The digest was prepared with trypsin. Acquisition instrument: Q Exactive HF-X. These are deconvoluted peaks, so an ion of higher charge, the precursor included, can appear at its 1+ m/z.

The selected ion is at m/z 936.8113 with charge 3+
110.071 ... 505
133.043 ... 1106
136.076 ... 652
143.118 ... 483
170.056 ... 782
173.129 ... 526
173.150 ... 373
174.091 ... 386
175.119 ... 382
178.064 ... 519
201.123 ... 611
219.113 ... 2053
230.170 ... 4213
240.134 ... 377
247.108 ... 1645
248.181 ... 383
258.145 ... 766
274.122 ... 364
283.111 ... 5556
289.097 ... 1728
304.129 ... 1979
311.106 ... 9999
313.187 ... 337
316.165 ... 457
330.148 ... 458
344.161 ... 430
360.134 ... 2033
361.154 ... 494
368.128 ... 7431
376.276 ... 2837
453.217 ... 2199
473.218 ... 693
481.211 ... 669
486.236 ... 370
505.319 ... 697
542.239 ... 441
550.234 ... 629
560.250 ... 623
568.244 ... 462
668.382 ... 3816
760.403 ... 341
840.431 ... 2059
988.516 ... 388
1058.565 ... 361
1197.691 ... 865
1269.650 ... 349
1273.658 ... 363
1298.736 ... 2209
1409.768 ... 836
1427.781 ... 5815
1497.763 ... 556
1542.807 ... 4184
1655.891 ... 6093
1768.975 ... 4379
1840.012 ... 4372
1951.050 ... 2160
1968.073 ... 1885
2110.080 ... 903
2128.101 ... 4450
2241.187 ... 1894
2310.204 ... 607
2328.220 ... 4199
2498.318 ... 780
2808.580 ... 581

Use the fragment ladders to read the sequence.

Precursor neutral mass is 2807.412 Da (m/z 936.8113, charge state 3+).

In the y series, reading runs from the C-terminus and begins at water plus a proton (19.018):
y1 376.276: +357.258 = K(+229.16)
y2 505.319: +129.043 = E
y3 668.382: +163.063 = Y
y5 840.431: +172.049 = maybe D + G; order not shown
y6 1197.691: +357.260 = K(+229.16)
y7 1298.736: +101.045 = T
y8 1427.781: +129.045 = E
y9 1542.807: +115.026 = D
y10 1655.891: +113.084 = L/I
y11 1768.975: +113.084 = L/I
y12 1840.012: +71.037 = A
y13 1968.073: +128.061 = Q
y14 2128.101: +160.028 = C(+57.02)
y15 2241.187: +113.086 = L/I
y16 2328.220: +87.033 = S
y18 2498.318: +170.098 = maybe A + V, or G + L/I; order not shown
The last y ion falls 310.10 short of MH+, which corresponds to maybe M(+15.99) + Y; order not shown

b ions: N-terminus first, starting mass one proton (1.007):
b2 311.106: +310.099 = maybe M(+15.99) + Y; order not shown
b3 368.128: +57.022 = G
b4 481.211: +113.083 = L/I
b5 568.244: +87.033 = S

So far the sequence reads <310.099>GLSLC[Carbamidomethyl]QALLDETK[TMT6plex]<172.049>YEK[TMT6plex], with masses in place of the unread parts. Leu and Ile weigh the same, so both are written L.

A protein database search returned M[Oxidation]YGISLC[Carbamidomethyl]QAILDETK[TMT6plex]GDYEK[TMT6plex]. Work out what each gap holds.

The gap of 310.099 is M[Oxidation]Y, calculated 310.099.
The gap of 172.049 is GD, calculated 172.048.
Calculated mass 2807.413 Da; observed 2807.412 Da.

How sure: confident
Peak identities:
m/z 133.04: immonium C(cam)
m/z 136.08: immonium Y
m/z 173.13: int IS-CO
m/z 201.12: int IS
m/z 230.17: intact tag
m/z 240.13: int GIS-H2O
m/z 247.11: b(2)-CH4SO
m/z 258.15: int GIS
m/z 274.12: int LC[Carbamidomethyl]
m/z 283.11: a(2)
m/z 289.10: int C[Carbamidomethyl]Q
m/z 304.13: b(3)-CH4SO
m/z 311.11: b(2)
m/z 313.19: int QAI
m/z 360.13: int C[Carbamidomethyl]QA
m/z 361.15: int SLC[Carbamidomethyl]
m/z 368.13: b(3)
m/z 376.28: y(1)
m/z 453.22: a(4)
m/z 473.22: int LC[Carbamidomethyl]QA
m/z 481.21: b(4)
m/z 505.32: y(2)
m/z 550.23: b(5)-H2O
m/z 568.24: b(5)
m/z 668.38: y(3)
m/z 840.43: y(5)
m/z 1197.69: y(6)
m/z 1298.74: y(7)
m/z 1409.77: y(8)-H2O
m/z 1427.78: y(8)
m/z 1542.81: y(9)
m/z 1655.89: y(10)
m/z 1768.98: y(11)
m/z 1840.01: y(12)
m/z 1951.05: y(13)-NH3
m/z 1968.07: y(13)
m/z 2110.08: y(14)-H2O
m/z 2128.10: y(14)
m/z 2241.19: y(15)
m/z 2310.20: y(16)-H2O
m/z 2328.22: y(16)
m/z 2498.32: y(18)